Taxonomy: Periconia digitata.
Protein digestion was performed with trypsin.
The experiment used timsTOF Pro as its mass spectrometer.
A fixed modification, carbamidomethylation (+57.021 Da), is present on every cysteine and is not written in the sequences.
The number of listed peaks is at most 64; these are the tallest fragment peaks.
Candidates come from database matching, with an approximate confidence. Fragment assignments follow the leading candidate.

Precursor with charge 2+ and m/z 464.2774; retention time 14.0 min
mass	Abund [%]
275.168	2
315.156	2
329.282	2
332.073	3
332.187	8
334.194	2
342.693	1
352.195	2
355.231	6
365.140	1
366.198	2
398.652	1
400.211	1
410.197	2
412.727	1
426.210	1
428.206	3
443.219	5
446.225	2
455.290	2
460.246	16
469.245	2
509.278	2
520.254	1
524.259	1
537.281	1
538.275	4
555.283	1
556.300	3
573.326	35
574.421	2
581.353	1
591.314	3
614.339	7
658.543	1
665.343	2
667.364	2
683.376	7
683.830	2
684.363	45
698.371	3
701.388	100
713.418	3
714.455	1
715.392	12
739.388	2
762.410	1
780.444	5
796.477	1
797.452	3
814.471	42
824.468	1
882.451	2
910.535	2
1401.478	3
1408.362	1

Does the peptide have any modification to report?
No reportable modification.

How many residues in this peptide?
It contains 8 residues.

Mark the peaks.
{"275.168": "y2", "332.187": "y3", "460.246": "y4", "573.326": "y5", "701.388": "y6", "814.471": "y7", "355.231": "b3", "443.219": "y4-NH3", "556.300": "y5-NH3", "684.363": "y6-NH3", "797.452": "y7-NH3"}

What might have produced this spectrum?
1. LLQIQGQK (prob. 0.99)

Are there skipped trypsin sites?
Zero.

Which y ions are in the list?
y2, y3, y4, y5, y6 and y7.

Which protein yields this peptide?
Mitochondrial carrier (PDIGIT_LOCUS8118, A0A9W4XKK4), residues 153 to 160.

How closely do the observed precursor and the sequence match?
m/z (calc) = 464.2847; error = -15.8 ppm.